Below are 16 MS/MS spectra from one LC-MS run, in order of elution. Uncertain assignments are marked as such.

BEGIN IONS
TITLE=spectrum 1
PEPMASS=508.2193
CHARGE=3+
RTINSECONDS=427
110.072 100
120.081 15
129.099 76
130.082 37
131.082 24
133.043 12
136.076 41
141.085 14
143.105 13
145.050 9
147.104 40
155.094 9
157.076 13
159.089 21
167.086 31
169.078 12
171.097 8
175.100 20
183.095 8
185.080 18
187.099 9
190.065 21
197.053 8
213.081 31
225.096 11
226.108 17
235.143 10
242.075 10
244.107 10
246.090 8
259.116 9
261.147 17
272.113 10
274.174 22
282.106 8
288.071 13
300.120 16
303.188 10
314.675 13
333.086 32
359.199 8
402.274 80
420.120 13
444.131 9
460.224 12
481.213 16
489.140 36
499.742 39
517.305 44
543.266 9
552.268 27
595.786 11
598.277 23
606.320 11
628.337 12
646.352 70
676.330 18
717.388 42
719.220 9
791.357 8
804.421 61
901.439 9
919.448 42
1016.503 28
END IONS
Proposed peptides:
#1 [Carbamidomethyl]-C[Carbamidomethyl]DSSPDSAEDVRK [high, 85%]
#2 anything else [very low, 15%]
Cleavages seen: 8 of 12 | Order not shown by the fragments: C1-D2, D10-K13
Peaks accounted for: 133.043 (C(cam) immonium); 190.065 (a1); 282.106 (int(SPD-H2O)); 300.120 (int(SPD)); 314.675 (y5-H2O²⁺); 333.086 (b2); 359.199 (y6²⁺); 420.120 (b3); 460.224 (y8²⁺); 489.140 (b4-H2O); 499.742 (y9-H2O²⁺); 517.305 (y4); 543.266 (y10-H2O²⁺); 552.268 (y10²⁺); 595.786 (y11²⁺); 628.337 (y5-H2O); 646.352 (y5); 717.388 (y6); 719.220 (b6); 804.421 (y7); 901.439 (y8-H2O); 919.448 (y8); 1016.503 (y9)

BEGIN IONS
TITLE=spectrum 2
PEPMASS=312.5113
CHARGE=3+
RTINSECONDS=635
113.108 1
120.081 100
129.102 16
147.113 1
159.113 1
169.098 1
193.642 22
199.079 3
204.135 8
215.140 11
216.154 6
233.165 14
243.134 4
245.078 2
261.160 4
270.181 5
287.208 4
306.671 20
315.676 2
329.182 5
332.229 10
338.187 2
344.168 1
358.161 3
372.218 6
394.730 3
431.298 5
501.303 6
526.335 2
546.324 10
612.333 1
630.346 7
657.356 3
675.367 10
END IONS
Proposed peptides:
#1 FLEDVK[Carbamidomethyl]K [moderate, 75%]
#2 anything else [very low, 25%]
Peaks accounted for: 120.081 (F immonium); 129.102 (y1-H2O); 147.113 (y1); 215.140 (int(LE-CO)); 216.154 (y3²⁺); 233.165 (a2); 243.134 (int(LE)); 245.078 (int(ED)); 261.160 (b2); 329.182 (y5-H2O²⁺); 332.229 (y2); 338.187 (y5²⁺); 358.161 (int(LED)); 394.730 (y6²⁺); 431.298 (y3); 546.324 (y4); 657.356 (y5-H2O); 675.367 (y5)

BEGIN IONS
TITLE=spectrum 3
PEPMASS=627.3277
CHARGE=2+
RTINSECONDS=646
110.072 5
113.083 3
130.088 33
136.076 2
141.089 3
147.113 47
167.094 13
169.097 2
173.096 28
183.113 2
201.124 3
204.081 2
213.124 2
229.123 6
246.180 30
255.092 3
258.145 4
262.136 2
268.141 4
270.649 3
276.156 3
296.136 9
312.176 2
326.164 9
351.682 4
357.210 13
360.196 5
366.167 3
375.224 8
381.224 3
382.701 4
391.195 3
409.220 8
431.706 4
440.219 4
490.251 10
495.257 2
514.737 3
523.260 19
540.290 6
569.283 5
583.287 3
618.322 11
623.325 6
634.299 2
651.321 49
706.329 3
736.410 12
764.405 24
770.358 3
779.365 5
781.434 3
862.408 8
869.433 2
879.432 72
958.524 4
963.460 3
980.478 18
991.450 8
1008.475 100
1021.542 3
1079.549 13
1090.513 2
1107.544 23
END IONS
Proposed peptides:
#1 [Carbamidomethyl]-HTLNQIDEVK [low, 40%]
#2 H[Carbamidomethyl]TLNQIDEVK [very low, 30%]
#3 anything else [very low, 30%]
The peaks do not settle the modification site.
Peaks accounted for (top candidate): 110.072 (H immonium); 130.088 (y1-NH3); 147.113 (y1); 167.094 (a1); 246.180 (y2); 268.141 (a2); 296.136 (b2); 326.164 (b5²⁺); 357.210 (y3-H2O); 375.224 (y3); 381.224 (a3); 409.220 (b3); 431.706 (b7-NH3²⁺); 440.219 (b7²⁺); 490.251 (y4); 523.260 (b4); 618.322 (prec-H2O²⁺); 623.325 (a5); 634.299 (b5-NH3); 651.321 (b5); 736.410 (a6); 764.405 (b6); 862.408 (b7-NH3); 879.432 (b7); 958.524 (y8); 980.478 (a8); 991.450 (b8-NH3); 1008.475 (b8); 1079.549 (a9); 1090.513 (b9-NH3); 1107.544 (b9)

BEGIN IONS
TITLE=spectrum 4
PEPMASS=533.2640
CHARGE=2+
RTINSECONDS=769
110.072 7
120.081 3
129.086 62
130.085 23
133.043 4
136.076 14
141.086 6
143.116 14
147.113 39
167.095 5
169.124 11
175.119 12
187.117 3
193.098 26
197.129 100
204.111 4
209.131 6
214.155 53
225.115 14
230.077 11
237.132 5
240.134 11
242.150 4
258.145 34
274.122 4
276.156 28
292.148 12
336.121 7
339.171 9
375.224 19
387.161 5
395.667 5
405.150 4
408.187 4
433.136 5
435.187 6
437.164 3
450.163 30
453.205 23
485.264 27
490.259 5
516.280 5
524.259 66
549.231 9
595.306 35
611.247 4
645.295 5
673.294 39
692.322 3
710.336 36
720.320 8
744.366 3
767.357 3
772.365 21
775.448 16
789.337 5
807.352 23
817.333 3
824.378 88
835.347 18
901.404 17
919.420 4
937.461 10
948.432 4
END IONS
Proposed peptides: unassigned

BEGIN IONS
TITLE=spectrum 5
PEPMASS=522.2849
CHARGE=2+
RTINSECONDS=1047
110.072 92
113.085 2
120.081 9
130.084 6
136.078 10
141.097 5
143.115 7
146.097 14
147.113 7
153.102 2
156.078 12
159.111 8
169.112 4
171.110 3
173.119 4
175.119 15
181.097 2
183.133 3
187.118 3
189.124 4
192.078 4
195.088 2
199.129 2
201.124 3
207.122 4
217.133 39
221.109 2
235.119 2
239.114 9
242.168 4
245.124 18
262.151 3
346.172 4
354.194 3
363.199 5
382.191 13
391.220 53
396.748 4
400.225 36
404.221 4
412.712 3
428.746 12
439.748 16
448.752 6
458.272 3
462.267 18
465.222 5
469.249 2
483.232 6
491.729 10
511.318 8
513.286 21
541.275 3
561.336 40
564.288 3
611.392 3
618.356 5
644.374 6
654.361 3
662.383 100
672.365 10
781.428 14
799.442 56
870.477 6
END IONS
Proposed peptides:
#1 [Delta:H(2)C(2)]-FAHTVVTSR [high, 90%]
Cleavages seen: 8 of 8 | Protein's organism: Homo sapiens | Order not shown by the fragments: none
Peaks accounted for: 110.072 (H immonium); 120.081 (F immonium); 146.097 (a1); 175.119 (y1); 201.124 (int(TV)); 217.133 (a2); 239.114 (int(HT)); 262.151 (y2); 346.172 (y3-NH3); 354.194 (a3); 363.199 (y3); 382.191 (b3); 391.220 (y7-H2O²⁺); 400.225 (y7²⁺); 462.267 (y4); 465.222 (b4-H2O); 483.232 (b4); 561.336 (y5); 564.288 (b5-H2O); 644.374 (y6-H2O); 662.383 (y6); 781.428 (y7-H2O); 799.442 (y7); 870.477 (y8)

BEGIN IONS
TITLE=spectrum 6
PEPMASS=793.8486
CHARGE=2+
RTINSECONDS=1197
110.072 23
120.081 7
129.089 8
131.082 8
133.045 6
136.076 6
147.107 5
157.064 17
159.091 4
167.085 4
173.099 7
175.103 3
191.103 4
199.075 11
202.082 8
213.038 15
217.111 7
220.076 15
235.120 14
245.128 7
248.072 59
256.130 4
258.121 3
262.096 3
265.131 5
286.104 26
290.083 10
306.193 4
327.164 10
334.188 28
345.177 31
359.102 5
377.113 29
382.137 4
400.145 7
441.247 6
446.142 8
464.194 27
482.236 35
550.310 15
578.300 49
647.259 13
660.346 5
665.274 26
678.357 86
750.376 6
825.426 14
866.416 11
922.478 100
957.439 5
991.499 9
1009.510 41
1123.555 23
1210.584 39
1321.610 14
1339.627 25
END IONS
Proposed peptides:
#1 SC[Carbamidomethyl]ESNSPFPVHPGTA [very high, 99%]
Cleavages seen: 10 of 14 | Protein's organism: Homo sapiens | Order not shown by the fragments: S1-C2, P9-V10, P12-G13, T14-A15
Peaks accounted for: 110.072 (H immonium); 120.081 (F immonium); 133.045 (C(cam) immonium); 191.103 (y2); 202.082 (int(SN)); 220.076 (a2); 235.120 (int(HP)); 245.128 (int(PF)); 248.072 (b2); 256.130 (int(PGT)); 290.083 (int(C[Carbamidomethyl]E)); 327.164 (y4-H2O); 334.188 (int(PVH)); 345.177 (y4); 359.102 (b3-H2O); 377.113 (b3); 441.247 (int(PFPV)); 482.236 (y5); 660.346 (y7-H2O); 678.357 (y7); 825.426 (y8); 922.478 (y9); 991.499 (y10-H2O); 1009.510 (y10); 1123.555 (y11); 1210.584 (y12); 1321.610 (y13-H2O); 1339.627 (y13)

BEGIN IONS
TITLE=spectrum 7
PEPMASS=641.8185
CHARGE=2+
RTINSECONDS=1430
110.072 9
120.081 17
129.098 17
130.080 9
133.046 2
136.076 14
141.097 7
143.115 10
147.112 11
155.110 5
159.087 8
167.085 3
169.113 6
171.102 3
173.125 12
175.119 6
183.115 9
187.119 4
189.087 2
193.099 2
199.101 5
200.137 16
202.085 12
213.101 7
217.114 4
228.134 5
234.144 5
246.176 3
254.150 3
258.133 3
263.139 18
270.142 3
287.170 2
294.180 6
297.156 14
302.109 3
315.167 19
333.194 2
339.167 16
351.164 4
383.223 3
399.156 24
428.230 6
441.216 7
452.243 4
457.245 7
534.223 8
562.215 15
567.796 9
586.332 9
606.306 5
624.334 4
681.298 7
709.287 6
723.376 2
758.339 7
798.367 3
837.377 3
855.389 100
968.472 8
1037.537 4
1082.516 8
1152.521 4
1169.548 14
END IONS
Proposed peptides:
#1 ISNIPDE[Carbamidomethyl]YFK [low, 45%]
#2 ISNIPD[Carbamidomethyl]EYFK [very low, 30%]
#3 anything else [very low, 25%]
The peaks do not settle the modification site.
Peaks accounted for (top candidate): 120.081 (F immonium); 136.076 (Y immonium); 147.112 (y1); 183.115 (b2-H2O); 228.134 (int(NI)); 287.170 (a3); 294.180 (y2); 297.156 (b3-H2O); 315.167 (b3); 457.245 (y3); 562.215 (int(PDE[Carbamidomethyl]Y)); 709.287 (int(PDE[Carbamidomethyl]YF)); 758.339 (y5); 837.377 (y6-H2O); 855.389 (y6); 968.472 (y7); 1082.516 (y8); 1152.521 (y9-NH3); 1169.548 (y9)

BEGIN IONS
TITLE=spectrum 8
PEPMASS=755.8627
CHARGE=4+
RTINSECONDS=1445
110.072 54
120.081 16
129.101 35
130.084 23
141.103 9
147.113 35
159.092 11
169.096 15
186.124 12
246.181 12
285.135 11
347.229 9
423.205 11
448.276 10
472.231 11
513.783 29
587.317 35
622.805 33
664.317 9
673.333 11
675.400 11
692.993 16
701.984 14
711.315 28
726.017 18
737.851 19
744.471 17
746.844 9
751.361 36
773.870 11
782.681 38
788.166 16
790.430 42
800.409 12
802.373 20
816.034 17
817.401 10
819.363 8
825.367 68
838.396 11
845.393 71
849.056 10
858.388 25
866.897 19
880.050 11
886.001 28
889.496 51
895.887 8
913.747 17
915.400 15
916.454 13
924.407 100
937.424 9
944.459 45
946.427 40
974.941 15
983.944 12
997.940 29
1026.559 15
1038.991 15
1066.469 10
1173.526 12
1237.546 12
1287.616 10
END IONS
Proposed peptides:
#1 WERPFEVK[Carbamidomethyl]DTEEEDFHVDQVTTVK [low, 60%]
#2 WERPFEVKD[Carbamidomethyl]TEEEDFHVDQVTTVK [very low, 15%]
#3 anything else [very low, 25%]
The peaks do not settle the modification site.
Peaks accounted for (top candidate): 110.072 (H immonium); 120.081 (F immonium); 129.101 (y1-H2O); 130.084 (y1-NH3); 147.113 (y1); 159.092 (W immonium); 246.181 (y2); 285.135 (int(FH)); 347.229 (y3); 423.205 (b6²⁺); 448.276 (y4); 472.231 (b3); 513.783 (y9²⁺); 587.317 (y10²⁺); 622.805 (b9²⁺); 664.317 (b10-H2O²⁺); 673.333 (b10²⁺); 675.400 (y6); 692.993 (y17³⁺); 711.315 (b16³⁺); 726.017 (y18³⁺); 737.851 (b11²⁺); 751.361 (prec-H2O⁴⁺); 773.870 (y13²⁺); 782.681 (b18³⁺); 790.430 (y7); 802.373 (b12²⁺); 817.401 (a6); 825.367 (b19³⁺); 838.396 (y14²⁺); 845.393 (b6); 858.388 (b20³⁺); 866.897 (b13²⁺); 889.496 (y8); 915.400 (b14-H2O²⁺); 924.407 (b14²⁺); 937.424 (y16-H2O²⁺); 944.459 (b7); 946.427 (y16²⁺); 997.940 (b15²⁺); 1026.559 (y9); 1038.991 (y17²⁺); 1066.469 (b16²⁺); 1173.526 (b18²⁺); 1237.546 (b19²⁺)

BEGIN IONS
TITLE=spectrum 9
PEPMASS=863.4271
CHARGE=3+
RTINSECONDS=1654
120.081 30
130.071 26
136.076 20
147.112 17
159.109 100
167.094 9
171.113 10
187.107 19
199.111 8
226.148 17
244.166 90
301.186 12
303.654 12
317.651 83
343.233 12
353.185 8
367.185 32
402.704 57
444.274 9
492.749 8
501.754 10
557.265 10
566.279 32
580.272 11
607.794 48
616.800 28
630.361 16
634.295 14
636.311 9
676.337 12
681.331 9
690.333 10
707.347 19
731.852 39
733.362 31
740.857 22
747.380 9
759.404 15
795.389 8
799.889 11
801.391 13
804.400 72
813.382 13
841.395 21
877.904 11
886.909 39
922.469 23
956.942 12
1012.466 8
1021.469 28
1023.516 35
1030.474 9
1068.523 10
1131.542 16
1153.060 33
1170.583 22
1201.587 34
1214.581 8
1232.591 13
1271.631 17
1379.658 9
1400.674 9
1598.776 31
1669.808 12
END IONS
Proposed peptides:
#1 SVPPSASH[Carbamidomethyl]VAPTETFTYEWTVPK [moderate, 65%]
#2 anything else [very low, 35%]
Peaks accounted for: 120.081 (F immonium); 136.076 (Y immonium); 147.112 (y1); 187.107 (b2); 244.166 (y2); 343.233 (y3); 353.185 (int(PPSA)); 630.361 (y5); 634.295 (int(PPSASH[Carbamidomethyl])); 636.311 (int(PSASH[Carbamidomethyl]V)); 759.404 (y6); 799.889 (y13²⁺); 801.391 (y21³⁺); 922.469 (y7); 1023.516 (y8); 1153.060 (y20²⁺); 1170.583 (y9); 1201.587 (y21²⁺); 1271.631 (y10); 1400.674 (y11); 1598.776 (y13); 1669.808 (y14)

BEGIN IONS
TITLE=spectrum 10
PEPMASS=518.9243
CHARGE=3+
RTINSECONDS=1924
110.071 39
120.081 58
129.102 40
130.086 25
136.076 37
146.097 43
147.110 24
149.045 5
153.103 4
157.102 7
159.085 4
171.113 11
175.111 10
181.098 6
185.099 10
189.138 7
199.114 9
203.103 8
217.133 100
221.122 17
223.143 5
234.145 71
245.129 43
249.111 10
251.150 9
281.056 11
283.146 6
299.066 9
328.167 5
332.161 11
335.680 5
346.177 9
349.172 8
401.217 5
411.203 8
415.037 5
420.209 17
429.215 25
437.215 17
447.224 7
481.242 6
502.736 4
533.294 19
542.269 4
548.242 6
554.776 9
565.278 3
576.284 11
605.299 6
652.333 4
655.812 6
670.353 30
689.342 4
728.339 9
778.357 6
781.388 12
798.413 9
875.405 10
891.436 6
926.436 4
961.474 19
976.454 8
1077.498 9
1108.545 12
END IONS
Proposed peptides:
#1 [Delta:H(2)C(2)]-FATTFYQHLADSK [high, 85%]
#2 anything else [very low, 15%]
Cleavages seen: 10 of 12 | Protein's organism: Homo sapiens | Order not shown by the fragments: F1-A2, S12-K13
Peaks accounted for: 110.071 (H immonium); 120.081 (F immonium); 129.102 (y1-H2O); 130.086 (y1-NH3); 136.076 (Y immonium); 146.097 (a1); 203.103 (int(TT)); 217.133 (a2); 234.145 (y2); 245.129 (b2); 251.150 (int(HL)); 328.167 (b3-H2O); 335.680 (y6²⁺); 346.177 (b3); 349.172 (y3); 420.209 (y4); 429.215 (b4-H2O); 437.215 (int(HLAD)); 447.224 (b4); 481.242 (y8²⁺); 502.736 (b8-H2O²⁺); 533.294 (y5); 542.269 (int(YQHL)); 554.776 (y9²⁺); 576.284 (b5-H2O); 605.299 (y10²⁺); 670.353 (y6); 781.388 (y7-NH3); 798.413 (y7); 961.474 (y8); 1108.545 (y9)

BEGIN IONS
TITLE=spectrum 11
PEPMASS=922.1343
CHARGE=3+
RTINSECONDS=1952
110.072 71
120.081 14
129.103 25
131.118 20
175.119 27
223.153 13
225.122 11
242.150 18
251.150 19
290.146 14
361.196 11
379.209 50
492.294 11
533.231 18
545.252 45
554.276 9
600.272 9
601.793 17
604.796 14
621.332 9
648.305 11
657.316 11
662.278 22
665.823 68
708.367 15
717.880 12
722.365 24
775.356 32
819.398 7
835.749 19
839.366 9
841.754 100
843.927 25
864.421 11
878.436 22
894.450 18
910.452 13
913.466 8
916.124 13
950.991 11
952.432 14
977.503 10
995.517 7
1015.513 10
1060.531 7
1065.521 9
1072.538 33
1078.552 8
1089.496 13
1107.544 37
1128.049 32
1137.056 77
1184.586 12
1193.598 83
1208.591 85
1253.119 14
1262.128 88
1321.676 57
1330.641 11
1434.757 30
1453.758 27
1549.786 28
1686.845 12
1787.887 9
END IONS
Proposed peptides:
#1 LQHLENELTHDIITK[Carbamidomethyl]FLENEDR [moderate, 75%]
#2 anything else [very low, 25%]
Peaks accounted for: 110.072 (H immonium); 120.081 (F immonium); 175.119 (y1); 225.122 (b2-NH3); 242.150 (b2); 251.150 (int(HL)); 290.146 (y2); 361.196 (b3-H2O); 379.209 (b3); 492.294 (b4); 533.231 (y4); 554.276 (y8²⁺); 604.796 (y9²⁺); 621.332 (b5); 657.316 (b11-NH3²⁺); 662.278 (y5); 665.823 (b11²⁺); 717.880 (y11²⁺); 722.365 (b12²⁺); 775.356 (y6); 841.754 (y20³⁺); 843.927 (y13²⁺); 864.421 (b7); 894.450 (y14²⁺); 916.124 (prec-H2O³⁺); 950.991 (y15²⁺); 977.503 (b8); 995.517 (b16²⁺); 1015.513 (y16²⁺); 1072.538 (y17²⁺); 1078.552 (b9); 1107.544 (y8); 1128.049 (y18-H2O²⁺); 1137.056 (y18²⁺); 1184.586 (y19-H2O²⁺); 1193.598 (y19²⁺); 1208.591 (y9); 1253.119 (y20-H2O²⁺); 1262.128 (y20²⁺); 1321.676 (y10); 1330.641 (b11); 1434.757 (y11); 1549.786 (y12); 1686.845 (y13); 1787.887 (y14)

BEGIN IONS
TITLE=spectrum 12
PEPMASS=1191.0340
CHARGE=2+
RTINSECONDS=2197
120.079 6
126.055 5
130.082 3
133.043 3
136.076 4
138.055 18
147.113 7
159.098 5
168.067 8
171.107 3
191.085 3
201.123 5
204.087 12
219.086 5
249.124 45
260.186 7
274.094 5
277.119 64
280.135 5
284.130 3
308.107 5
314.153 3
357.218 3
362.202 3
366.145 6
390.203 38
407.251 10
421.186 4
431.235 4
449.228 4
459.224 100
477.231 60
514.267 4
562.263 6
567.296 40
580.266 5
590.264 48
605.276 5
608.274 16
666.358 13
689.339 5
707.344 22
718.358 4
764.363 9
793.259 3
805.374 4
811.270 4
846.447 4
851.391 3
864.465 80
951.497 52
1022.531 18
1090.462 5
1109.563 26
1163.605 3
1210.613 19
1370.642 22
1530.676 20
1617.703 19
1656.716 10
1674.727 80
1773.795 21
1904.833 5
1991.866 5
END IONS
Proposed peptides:
#1 [Delta:H(2)C(2)]-SYLSMVGSC[Carbamidomethyl]C[Carbamidomethyl]TSASPTVC[Carbamidomethyl]FLK [high, 85%]
#2 anything else [very low, 15%]
Cleavages seen: 16 of 20 | Protein's organism: Homo sapiens | Order not shown by the fragments: S1-Y2, P15-T16, C18-L20
Peaks accounted for: 120.079 (F immonium); 133.043 (C(cam) immonium); 136.076 (Y immonium); 147.113 (y1); 201.123 (int(LS)); 249.124 (a2); 277.119 (b2); 308.107 (int(C[Carbamidomethyl]F)); 390.203 (b3); 459.224 (b4-H2O); 477.231 (b4); 567.296 (y4); 590.264 (b5-H2O); 605.276 (int(PTVC[Carbamidomethyl]F)); 608.274 (b5); 666.358 (y5); 689.339 (b6-H2O); 707.344 (b6); 718.358 (int(PTVC[Carbamidomethyl]FL)); 764.363 (b7); 846.447 (y7-H2O); 851.391 (b8); 864.465 (y7); 951.497 (y8); 1022.531 (y9); 1109.563 (y10); 1210.613 (y11); 1370.642 (y12); 1530.676 (y13); 1617.703 (y14); 1656.716 (y15-H2O); 1674.727 (y15); 1773.795 (y16); 1904.833 (y17); 1991.866 (y18)

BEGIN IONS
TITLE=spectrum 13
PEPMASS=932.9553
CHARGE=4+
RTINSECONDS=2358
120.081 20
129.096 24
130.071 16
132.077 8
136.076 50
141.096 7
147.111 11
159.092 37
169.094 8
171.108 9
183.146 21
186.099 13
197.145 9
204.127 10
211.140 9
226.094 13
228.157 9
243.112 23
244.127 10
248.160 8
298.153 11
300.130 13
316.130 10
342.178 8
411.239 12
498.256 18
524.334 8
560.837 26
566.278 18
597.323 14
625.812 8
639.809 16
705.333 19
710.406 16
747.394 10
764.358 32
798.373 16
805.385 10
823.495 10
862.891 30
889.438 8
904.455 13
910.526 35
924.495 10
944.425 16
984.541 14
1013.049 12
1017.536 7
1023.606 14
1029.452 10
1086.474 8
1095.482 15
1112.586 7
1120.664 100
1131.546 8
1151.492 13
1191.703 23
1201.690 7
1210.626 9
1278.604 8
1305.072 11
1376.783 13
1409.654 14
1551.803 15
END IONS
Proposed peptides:
#1 KDPK[Carbamidomethyl]EYANQFMWEYSTNYGQAPLSLLVSYTK [low, 45%]
#2 KDPKE[Carbamidomethyl]YANQFMWEYSTNYGQAPLSLLVSYTK [very low, 15%]
#3 K[Carbamidomethyl]DPKEYANQFMWEYSTNYGQAPLSLLVSYTK [very low, 10%]
#4 anything else [very low, 30%]
The peaks do not settle the modification site.
Peaks accounted for (top candidate): 120.081 (F immonium); 136.076 (Y immonium); 147.111 (y1); 159.092 (W immonium); 244.127 (b2); 248.160 (y2); 316.130 (int(WE)); 498.256 (y4); 560.837 (y10²⁺); 566.278 (b9²⁺); 597.323 (y5); 639.809 (b10²⁺); 705.333 (b11²⁺); 710.406 (y6); 798.373 (b12²⁺); 823.495 (y7); 862.891 (b13²⁺); 889.438 (b7); 910.526 (y8); 944.425 (b14²⁺); 1023.606 (y9); 1029.452 (b16-H2O²⁺); 1086.474 (b17-H2O²⁺); 1095.482 (b17²⁺); 1120.664 (y10); 1131.546 (b9); 1191.703 (y11); 1278.604 (b10); 1305.072 (b21²⁺); 1376.783 (y13); 1409.654 (b11)

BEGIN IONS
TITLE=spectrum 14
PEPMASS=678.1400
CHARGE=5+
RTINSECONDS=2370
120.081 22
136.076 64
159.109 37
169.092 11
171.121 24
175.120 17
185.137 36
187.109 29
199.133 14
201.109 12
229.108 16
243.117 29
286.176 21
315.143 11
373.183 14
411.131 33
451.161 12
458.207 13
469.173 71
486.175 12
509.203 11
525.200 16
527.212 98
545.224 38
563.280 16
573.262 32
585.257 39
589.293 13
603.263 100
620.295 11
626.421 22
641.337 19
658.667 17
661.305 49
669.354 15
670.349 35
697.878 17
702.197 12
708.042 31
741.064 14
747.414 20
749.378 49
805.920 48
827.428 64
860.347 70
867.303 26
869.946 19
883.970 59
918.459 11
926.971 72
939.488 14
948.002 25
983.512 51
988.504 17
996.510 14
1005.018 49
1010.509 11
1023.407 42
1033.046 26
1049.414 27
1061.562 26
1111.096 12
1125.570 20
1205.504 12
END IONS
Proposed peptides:
#1 RMPC[Carbamidomethyl]AEDYLSVVLNQLC[Carbamidomethyl]VLHEK[Carbamidomethyl]TPVSDR [very low, 25%]
#2 RMPC[Carbamidomethyl]AEDYLSVVLNQLC[Carbamidomethyl]VLHE[Carbamidomethyl]KTPVSDR [very low, 5%]
#3 RMPC[Carbamidomethyl]AEDYLSVVLNQLC[Carbamidomethyl]VLHEKTPVSD[Carbamidomethyl]R [very low, 5%]
#4 anything else [moderate, 65%]
The peaks do not settle the modification site.
Peaks accounted for (top candidate): 136.076 (Y immonium); 175.120 (y1); 187.109 (int(SV)); 286.176 (int(SVV)); 527.212 (b4-H2O); 545.224 (b4); 563.280 (y9²⁺); 603.263 (b10-H2O²⁺); 669.354 (y11²⁺); 749.378 (y12²⁺); 805.920 (y13²⁺); 860.347 (b7); 869.946 (y14²⁺); 918.459 (y15-NH3²⁺); 926.971 (y15²⁺); 983.512 (y16²⁺); 988.504 (y8); 1023.407 (b8); 1033.046 (y17²⁺); 1125.570 (y9); 1205.504 (b10-H2O)

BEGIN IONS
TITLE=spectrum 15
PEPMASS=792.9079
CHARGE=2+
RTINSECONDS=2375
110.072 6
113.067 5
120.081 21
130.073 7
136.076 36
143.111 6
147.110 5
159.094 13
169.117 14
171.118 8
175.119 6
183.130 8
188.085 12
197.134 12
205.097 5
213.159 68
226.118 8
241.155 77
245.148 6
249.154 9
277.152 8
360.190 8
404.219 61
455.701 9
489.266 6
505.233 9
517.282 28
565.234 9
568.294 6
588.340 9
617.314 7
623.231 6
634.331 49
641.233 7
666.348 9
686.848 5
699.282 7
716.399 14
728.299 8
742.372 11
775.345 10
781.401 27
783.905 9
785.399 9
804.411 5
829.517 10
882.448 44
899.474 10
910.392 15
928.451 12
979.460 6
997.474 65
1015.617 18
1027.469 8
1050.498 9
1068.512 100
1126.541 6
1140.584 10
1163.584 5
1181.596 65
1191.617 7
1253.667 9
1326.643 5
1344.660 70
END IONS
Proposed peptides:
#1 [Delta:H(2)C(2)]-TLYLADTFPTNFR [moderate, 75%]
#2 anything else [very low, 25%]
Peaks accounted for: 120.081 (F immonium); 136.076 (Y immonium); 175.119 (y1); 213.159 (a2); 241.155 (b2); 404.219 (b3); 588.340 (b5); 634.331 (y5); 781.401 (y6); 783.905 (prec-H2O²⁺); 804.411 (b7); 882.448 (y7); 979.460 (y8-H2O); 997.474 (y8); 1050.498 (y9-H2O); 1068.512 (y9); 1163.584 (y10-H2O); 1181.596 (y10); 1326.643 (y11-H2O); 1344.660 (y11)

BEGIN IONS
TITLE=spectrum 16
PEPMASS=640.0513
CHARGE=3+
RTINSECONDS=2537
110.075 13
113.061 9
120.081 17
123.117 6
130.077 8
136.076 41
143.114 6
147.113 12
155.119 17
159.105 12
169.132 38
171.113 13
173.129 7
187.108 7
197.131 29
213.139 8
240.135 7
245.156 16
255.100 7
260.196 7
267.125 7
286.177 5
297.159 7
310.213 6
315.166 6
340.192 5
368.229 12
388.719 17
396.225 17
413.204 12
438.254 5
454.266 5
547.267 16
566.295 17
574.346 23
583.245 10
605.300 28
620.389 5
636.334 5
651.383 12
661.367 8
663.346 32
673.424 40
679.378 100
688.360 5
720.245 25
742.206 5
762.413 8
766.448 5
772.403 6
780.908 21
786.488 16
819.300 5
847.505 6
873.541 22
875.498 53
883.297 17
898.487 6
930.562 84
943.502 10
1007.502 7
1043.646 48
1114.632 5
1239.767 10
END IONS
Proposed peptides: unknown

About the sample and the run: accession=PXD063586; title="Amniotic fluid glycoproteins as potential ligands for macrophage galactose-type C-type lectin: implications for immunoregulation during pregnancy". Derived from Homo sapiens. Recorded for this sample: material: amniotic fluid. Digest: trypsin. MS/MS acquired on Orbitrap Exploris 480.